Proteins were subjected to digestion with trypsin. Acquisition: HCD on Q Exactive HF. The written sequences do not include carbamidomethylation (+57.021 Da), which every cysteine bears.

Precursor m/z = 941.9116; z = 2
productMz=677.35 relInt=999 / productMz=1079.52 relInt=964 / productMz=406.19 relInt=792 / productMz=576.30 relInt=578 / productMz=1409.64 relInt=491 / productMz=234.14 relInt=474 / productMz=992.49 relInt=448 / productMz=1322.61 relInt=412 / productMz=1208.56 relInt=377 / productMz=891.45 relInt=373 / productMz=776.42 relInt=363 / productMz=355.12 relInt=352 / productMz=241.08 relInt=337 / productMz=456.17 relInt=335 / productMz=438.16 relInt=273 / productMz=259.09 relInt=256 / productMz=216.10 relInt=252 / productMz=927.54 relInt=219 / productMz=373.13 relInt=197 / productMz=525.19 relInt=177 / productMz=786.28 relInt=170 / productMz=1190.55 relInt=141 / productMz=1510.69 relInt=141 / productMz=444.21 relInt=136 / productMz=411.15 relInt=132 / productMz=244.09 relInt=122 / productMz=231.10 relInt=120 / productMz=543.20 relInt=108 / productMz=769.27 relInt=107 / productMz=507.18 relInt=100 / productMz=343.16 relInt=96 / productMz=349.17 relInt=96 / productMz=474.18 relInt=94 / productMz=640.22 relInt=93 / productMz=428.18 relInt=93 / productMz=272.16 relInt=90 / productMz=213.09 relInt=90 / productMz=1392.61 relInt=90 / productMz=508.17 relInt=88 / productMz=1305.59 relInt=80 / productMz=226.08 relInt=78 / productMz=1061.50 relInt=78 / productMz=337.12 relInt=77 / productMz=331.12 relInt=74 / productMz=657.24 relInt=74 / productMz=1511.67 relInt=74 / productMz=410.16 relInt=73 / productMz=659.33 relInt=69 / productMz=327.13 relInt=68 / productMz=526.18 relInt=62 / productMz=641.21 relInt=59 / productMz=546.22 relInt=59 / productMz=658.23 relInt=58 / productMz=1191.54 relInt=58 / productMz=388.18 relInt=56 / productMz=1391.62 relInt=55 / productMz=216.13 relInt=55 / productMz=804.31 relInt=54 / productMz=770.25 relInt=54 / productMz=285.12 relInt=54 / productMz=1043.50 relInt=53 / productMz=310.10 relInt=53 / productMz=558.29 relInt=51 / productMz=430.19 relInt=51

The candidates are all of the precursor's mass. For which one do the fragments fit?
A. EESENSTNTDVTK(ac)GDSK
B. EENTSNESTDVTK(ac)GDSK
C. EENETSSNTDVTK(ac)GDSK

B: EENTSNESTDVTK(ac)GDSK. In terms of matched b and y ions, the counts are 9 for A, 17 for B and 11 for C.

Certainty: 99%
Peak identities: int(NT) (216.10) | y2-H2O (216.13) | int(EN-H2O) (226.08) | a2 (231.10) | y2 (234.14) | b2-H2O (241.08) | int(EN) (244.09) | b2 (259.09) | int(TK(ac)) (272.16) | int(SNE) (331.12) | int(K(ac)GD) (343.16) | y3 (349.17) | b3-H2O (355.12) | b3 (373.13) | y4-H2O (388.18) | y4 (406.19) | int(K(ac)GDS) (430.19) | int(TK(ac)GD) (444.21) | b4-H2O (456.17) | b4 (474.18) | y5-H2O (558.29) | y5 (576.30) | b6-H2O (657.24) | b6-NH3 (658.23) | y6-H2O (659.33) | y6 (677.35) | y7 (776.42) | b7-H2O (786.28) | b7 (804.31) | y8 (891.45) | y9 (992.49) | y10-H2O (1061.50) | y10 (1079.52) | y11-H2O (1190.55) | y11-NH3 (1191.54) | y11 (1208.56) | y12-NH3 (1305.59) | y12 (1322.61) | y13-H2O (1391.62) | y13-NH3 (1392.61) | y13 (1409.64) | y14 (1510.69)